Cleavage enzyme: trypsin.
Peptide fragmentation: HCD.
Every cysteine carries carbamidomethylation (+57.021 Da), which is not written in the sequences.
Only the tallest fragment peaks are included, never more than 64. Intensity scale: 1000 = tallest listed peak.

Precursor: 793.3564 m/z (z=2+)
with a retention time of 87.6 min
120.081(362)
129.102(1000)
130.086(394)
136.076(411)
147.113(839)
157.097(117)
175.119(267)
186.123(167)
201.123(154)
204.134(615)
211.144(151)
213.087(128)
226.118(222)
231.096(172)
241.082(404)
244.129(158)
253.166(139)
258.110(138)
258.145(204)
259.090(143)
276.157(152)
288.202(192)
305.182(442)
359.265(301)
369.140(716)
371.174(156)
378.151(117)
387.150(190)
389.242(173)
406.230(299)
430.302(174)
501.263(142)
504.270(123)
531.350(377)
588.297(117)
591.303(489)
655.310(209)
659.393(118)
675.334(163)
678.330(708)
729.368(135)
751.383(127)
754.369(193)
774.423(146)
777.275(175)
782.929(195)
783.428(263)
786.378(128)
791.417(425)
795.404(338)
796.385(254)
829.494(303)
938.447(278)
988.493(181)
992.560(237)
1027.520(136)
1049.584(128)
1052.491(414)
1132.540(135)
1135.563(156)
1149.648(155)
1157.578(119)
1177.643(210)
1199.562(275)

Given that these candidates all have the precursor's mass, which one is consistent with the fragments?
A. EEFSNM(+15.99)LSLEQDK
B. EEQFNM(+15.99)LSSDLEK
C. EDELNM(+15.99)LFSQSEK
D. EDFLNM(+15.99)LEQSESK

B = EEQFNM(+15.99)LSSDLEK.

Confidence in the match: near certain, 99%
Peak annotations:
y1	147.11
y2	276.16
y3	389.24
y4	504.27
y5	591.30
y6	678.33
y7	791.42
y8	938.45
y9	1052.49
y10	1199.56
b2	259.09
b3	387.15
y1-H2O	129.10
y1-NH3	130.09
y2-H2O	258.15
y9-CH4SO	988.49
y10-CH4SO	1135.56
y11-H2O++	655.31
b2-H2O	241.08
b3-H2O	369.14
b6-H2O	777.28
a2	231.10
LS internal	201.12
EQ internal	258.11
F immonium	120.08
Another precursor seems to contribute: LREIFGLYGQTTGK [z=2] - y2 204.13, y3 305.18, y4 406.23, y7 754.37, b7 829.49, b8 992.56, b9 1049.58, b10 1177.64